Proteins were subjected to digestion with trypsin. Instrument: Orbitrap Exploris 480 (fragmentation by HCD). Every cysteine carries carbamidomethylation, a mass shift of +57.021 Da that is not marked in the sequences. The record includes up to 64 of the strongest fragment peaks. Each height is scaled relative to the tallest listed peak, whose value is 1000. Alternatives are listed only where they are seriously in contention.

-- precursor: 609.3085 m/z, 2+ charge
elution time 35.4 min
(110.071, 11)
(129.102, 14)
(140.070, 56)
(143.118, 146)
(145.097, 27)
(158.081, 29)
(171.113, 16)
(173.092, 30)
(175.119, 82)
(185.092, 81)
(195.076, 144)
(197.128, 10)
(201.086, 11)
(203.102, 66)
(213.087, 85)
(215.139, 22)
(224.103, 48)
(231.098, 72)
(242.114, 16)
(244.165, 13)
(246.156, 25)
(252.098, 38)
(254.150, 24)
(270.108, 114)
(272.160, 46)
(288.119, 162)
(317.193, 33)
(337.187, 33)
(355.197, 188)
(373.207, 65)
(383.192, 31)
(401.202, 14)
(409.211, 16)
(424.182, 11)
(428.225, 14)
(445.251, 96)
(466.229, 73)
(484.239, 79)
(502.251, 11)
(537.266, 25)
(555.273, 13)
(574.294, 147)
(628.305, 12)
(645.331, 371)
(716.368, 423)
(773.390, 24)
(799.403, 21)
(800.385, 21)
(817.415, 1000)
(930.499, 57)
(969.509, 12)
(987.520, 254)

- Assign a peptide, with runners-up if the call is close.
  ETGITAAEQAAR (0.99)

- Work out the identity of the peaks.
  175.119	y1+
246.156	y2+
317.193	y3+
445.251	y4+
574.294	y5+
645.331	y6+
716.368	y7+
817.415	y8+
409.211	y8++
930.499	y9+
987.520	y10+
231.098	b2+
288.119	b3+
401.202	b4+
502.251	b5+
428.225	y4-NH3+
628.305	y6-NH3+
799.403	y8-H2O+
800.385	y8-NH3+
969.509	y10-H2O+
213.087	b2-H2O+
270.108	b3-H2O+
383.192	b4-H2O+
484.239	b5-H2O+
555.273	b6-H2O+
203.102	a2+
373.207	a4+
143.118	internal-GI-CO
145.097	internal-TA-CO
171.113	internal-GI
173.092	internal-TA
197.128	internal-IT-H2O
201.086	internal-AE
215.139	internal-IT
254.150	internal-TGI-H2O
272.160	internal-TGI

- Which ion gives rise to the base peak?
  At m/z 817.415: y8+, corresponding to the last 8 residues (TAAEQAAR), charge 1+.